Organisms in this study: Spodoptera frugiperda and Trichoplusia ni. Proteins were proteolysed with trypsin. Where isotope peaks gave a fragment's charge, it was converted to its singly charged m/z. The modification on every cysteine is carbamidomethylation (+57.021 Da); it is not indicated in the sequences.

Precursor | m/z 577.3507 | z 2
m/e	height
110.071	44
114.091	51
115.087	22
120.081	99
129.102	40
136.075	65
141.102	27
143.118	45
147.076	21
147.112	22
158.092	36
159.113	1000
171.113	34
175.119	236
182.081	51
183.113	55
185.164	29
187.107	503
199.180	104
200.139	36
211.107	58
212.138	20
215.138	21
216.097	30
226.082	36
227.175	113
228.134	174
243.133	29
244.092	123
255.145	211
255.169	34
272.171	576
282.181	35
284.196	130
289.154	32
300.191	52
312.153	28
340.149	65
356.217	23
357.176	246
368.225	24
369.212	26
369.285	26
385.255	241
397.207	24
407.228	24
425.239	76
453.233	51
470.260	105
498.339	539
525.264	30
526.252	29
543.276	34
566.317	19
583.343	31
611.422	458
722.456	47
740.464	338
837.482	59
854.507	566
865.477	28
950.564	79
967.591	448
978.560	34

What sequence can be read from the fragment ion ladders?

The precursor, m/z 577.3507 with charge state 2+, has neutral mass 1152.687 Da.

Stepping through the y ions from the C-terminus, beginning from water plus a proton (19.018):
y1 175.119: +156.101 = R
y2 272.171: +97.052 = P
y3 385.255: +113.084 = L/I
y4 498.339: +113.084 = L/I
y5 611.422: +113.083 = L/I
y6 740.464: +129.042 = E
y7 854.507: +114.043 = N
y8 967.591: +113.084 = L/I
Whole peptide (MH+) minus the last y ion: 186.10 = a gap, perhaps S + V

b ladder as read from the N-terminus, with a proton (1.007) as the base:
b2 187.107: +186.100 = a gap, perhaps S + V
b3 300.191: +113.084 = L/I
b5 543.276: +243.085 = a gap, perhaps D + Q, or E + N, or G + W

Sequence with mass gaps: <186.100>LNELLLPR. L is written for L/I.

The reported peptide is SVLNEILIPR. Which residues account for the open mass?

186.100: SV, 186.100 by calculation
Whole peptide: calculated 1152.687 Da, measured 1152.687.

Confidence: firm
Fragment matches: y1-NH3 (158.09); a2 (159.11); y1 (175.12); b2 (187.11); int. IL-CO (199.18); int. LN-CO (200.14); int. EI-CO (215.14); int. NE-CO (216.10); int. NE-H2O (226.08); int. IL (227.18); int. LN (228.13); int. EI (243.13); int. NE (244.09); y2-NH3 (255.15); y2 (272.17); b3-H2O (282.18); b3 (300.19); int. EIL (356.22); int. LNE (357.18); y3-NH3 (368.23); y3 (385.26); b4-NH3 (397.21); int. LNEI (470.26); y4 (498.34); b5-H2O (525.26); b5-NH3 (526.25); b5 (543.28); y5 (611.42); y6-H2O (722.46); y6 (740.46); y7-NH3 (837.48); y7 (854.51); y8-NH3 (950.56); y8 (967.59)